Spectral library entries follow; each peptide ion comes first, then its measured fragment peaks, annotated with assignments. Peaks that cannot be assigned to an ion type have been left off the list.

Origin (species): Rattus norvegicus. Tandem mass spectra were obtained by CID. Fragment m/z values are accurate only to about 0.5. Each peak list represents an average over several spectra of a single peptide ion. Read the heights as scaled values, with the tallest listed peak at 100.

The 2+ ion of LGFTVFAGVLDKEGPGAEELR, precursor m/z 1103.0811
771.4 / 20 y7,
772.5 / 9 y7 M+1,
828.5 / 62 y8,
829.5 / 26 y8 M+1,
944.7 / 11 y18^2+,
957.5 / 25 y9,
958.5 / 11 y9 M+1,
1018.2 / 9 y19^2+,
1085.6 / 100 y10,
1086.6 / 53 y10 M+1,
1200.6 / 25 y11,
1201.7 / 16 y11 M+1,
1313.7 / 32 y12,
1314.7 / 22 y12 M+1,
1360.8 / 8 b13-NH3,
1377.7 / 21 b13,
1378.8 / 18 b13 M+1,
1412.7 / 8 y13,
1469.8 / 38 y14,
1470.8 / 26 y14 M+1,
1540.8 / 19 y15,
1541.8 / 14 y15 M+1,
1687.8 / 16 y16,
1689.0 / 13 y16 M+1
Match probability: 0.99

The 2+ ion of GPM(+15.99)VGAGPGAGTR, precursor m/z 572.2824
302.2 / 4 b3,
333.2 / 10 y3,
373.3 / 9 a4,
401.2 / 15 b4,
458.3 / 13 b5,
495.3 / 7 y11^2+,
511.3 / 9 b6-H2O,
529.4 / 36 b6,
530.4 / 11 b6 M+1,
558.4 / 28 y6,
559.4 / 10 y6 M+1,
563.6 / 100 precursor-H2O^2+,
586.3 / 9 b7,
615.4 / 55 y7,
616.4 / 17 y7 M+1,
686.4 / 22 y8,
687.5 / 7 y8 M+1,
743.4 / 54 y9,
744.4 / 23 y9 M+1,
793.4 / 5 b10-H2O,
811.4 / 5 b10,
842.5 / 19 y10,
843.5 / 8 y10 M+1
Match probability: 0.99

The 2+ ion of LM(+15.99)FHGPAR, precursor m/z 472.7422
175.2 / 13 y1,
261.2 / 15 b2,
343.1 / 38 y3 or y6^2+,
400.3 / 88 y4,
401.4 / 18 y4 M+1,
408.2 / 13 b3,
416.5 / 32 y7^2+,
463.8 / 69 precursor-H2O^2+,
517.3 / 10 a4,
537.4 / 49 y5,
538.4 / 16 y5 M+1,
545.2 / 24 b4,
546.3 / 7 b4 M+1,
602.3 / 9 b5,
603.2 / 4 b5 M+1,
671.4 / 8 a6,
684.4 / 100 y6,
685.5 / 35 y6 M+1,
742.4 / 8 a7,
770.4 / 15 b7,
771.5 / 7 b7 M+1
Match probability: 0.99